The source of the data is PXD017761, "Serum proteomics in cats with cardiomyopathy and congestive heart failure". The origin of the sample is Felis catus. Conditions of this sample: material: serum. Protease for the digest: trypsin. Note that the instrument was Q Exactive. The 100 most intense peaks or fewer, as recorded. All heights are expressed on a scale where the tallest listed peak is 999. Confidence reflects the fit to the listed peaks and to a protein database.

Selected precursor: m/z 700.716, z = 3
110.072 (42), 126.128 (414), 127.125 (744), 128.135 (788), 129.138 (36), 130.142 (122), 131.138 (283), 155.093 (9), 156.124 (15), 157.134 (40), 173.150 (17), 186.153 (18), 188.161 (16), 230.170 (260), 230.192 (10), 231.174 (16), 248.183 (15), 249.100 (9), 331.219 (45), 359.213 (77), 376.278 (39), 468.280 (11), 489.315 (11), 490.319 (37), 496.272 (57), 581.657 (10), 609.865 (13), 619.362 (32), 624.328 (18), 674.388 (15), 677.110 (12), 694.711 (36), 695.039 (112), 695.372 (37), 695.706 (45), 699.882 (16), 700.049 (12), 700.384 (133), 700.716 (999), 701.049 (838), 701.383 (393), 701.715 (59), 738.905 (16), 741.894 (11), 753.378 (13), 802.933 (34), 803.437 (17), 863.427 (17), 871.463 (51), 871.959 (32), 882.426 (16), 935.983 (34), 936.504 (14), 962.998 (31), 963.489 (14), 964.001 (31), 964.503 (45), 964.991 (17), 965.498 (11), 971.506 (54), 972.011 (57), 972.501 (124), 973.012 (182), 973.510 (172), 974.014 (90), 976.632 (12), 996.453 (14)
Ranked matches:
  [TMT6plex]-EHQEENQK[TMT6plex]ENK[TMT6plex] 99%
PTMs: a TMT 6/10/11-plex tag on the N-terminus, a TMT 6/10/11-plex tag on K8 and a TMT 6/10/11-plex tag on K11 | Formula: C80[13C]12H149N22[15N]3O30 | Cleavages seen: 10 of 10
Marked peaks:
| m/z | ion |
|---|---|
| 700.716 | precursor+++ |
| 701.049 | precursor+++ 13C |
| 128.135 | reporter |
| 127.125 | reporter |
| 126.128 | reporter |
| 701.383 | precursor+++ 13C2 |
| 131.138 | reporter |
| 230.170 | cleaved tag |
| 130.142 | reporter |
| 695.039 | precursor-NH3+++ |
| 359.213 | b1 |
| 701.715 | precursor+++ 13C3 |
| 496.272 | b2 |
| 871.463 | y10++ |
| 695.706 | precursor-NH3+++ 13C2 |
| 331.219 | a1 |
| 110.072 | immonium H |
| 376.278 | y1 |
| 490.319 | y2 |
| 695.372 | precursor-NH3+++ 13C |
| 694.711 | precursor-H2O+++ |
| 129.138 | reporter |
| 802.933 | y9++ |
| 871.959 | y10++ 13C |
| 619.362 | y3 |
| 624.328 | b3 |
| 803.437 | y9++ 13C |
| 882.426 | b5 |
| 231.174 | cleaved tag 13C |
| 738.905 | y8++ |
| 674.388 | y7++ |
| 996.453 | b6 |
| 753.378 | b4 |
| 609.865 | y6++ |
| 976.632 | y4 |
| 468.280 | a2 |